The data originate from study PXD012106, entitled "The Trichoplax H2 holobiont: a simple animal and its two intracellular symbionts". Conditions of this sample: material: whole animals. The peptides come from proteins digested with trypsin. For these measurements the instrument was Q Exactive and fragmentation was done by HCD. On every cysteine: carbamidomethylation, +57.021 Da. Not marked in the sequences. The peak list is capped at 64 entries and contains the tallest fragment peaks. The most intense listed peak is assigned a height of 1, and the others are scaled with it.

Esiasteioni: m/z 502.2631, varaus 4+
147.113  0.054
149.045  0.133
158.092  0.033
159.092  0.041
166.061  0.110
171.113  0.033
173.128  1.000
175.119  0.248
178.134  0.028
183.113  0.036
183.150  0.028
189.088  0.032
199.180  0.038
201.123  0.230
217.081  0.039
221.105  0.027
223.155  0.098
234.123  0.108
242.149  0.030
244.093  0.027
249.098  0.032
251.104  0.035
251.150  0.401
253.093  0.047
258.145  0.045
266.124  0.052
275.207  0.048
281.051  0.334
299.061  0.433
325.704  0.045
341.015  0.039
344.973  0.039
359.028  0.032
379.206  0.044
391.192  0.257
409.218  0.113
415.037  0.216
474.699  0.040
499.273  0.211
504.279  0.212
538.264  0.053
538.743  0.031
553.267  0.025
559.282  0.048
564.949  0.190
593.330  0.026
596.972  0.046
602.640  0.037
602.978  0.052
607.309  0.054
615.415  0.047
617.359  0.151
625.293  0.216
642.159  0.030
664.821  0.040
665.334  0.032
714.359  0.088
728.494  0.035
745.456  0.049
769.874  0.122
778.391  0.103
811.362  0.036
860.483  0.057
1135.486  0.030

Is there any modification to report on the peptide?
Negative.

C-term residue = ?
R, that is, arginine.

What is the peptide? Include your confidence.
SLLHQVDTDHDKIISER - high

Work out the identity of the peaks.
y1-NH3 (158.092), a2 (173.128), y1 (175.119), b2-H2O (183.113), internal DT-CO (189.088), b2 (201.123), internal DT (217.081), internal LH-CO (223.155), internal LH (251.150), internal DH (253.093), internal HQ (266.124), internal LHQ (379.206), y3 (391.192), y8^2 (499.273), y4 (504.279), y14^3 (564.949), y15^3 (602.640), y15^3 iso1 (602.978), y10^2 (607.309), y5 (617.359), y11^2 (664.821), y12^2 (714.359), y6 (745.456), y13-NH3^2 (769.874), y13^2 (778.391), y7 (860.483)